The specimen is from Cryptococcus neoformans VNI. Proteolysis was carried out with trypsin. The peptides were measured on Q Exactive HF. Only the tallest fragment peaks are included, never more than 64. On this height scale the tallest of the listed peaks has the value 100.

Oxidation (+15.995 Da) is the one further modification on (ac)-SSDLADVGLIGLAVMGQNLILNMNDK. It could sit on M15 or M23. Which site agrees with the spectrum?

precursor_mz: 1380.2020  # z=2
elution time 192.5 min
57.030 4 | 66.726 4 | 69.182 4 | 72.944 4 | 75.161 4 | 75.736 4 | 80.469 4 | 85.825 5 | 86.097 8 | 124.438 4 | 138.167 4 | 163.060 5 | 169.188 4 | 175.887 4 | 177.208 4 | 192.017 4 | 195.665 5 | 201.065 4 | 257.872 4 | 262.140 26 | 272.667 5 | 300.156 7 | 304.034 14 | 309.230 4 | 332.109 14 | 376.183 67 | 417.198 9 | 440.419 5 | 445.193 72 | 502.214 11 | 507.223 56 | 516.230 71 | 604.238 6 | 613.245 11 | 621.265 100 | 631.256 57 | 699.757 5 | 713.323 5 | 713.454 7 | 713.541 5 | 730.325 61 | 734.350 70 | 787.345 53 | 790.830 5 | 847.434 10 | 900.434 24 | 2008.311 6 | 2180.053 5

The assignment to M15 agrees with y4 at 507.223, y5 at 621.265 and y6 at 734.350, while the assignment to M23 does not. It sits on M15: (ac)-SSDLADVGLIGLAVM(ox)GQNLILNMNDK.

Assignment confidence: secure, 99%
Ion assignments: imm(L/I) 86.097; y2 262.140; int. DLA 300.156; b3 332.109; y3 376.183; a4 417.198; b4 445.193; y4 507.223; b5 516.230; y5-17 604.238; b6-18 613.245; y5 621.265; b6 631.256; b7 730.325; y6 734.350; b8 787.345; y7 847.434; b9 900.434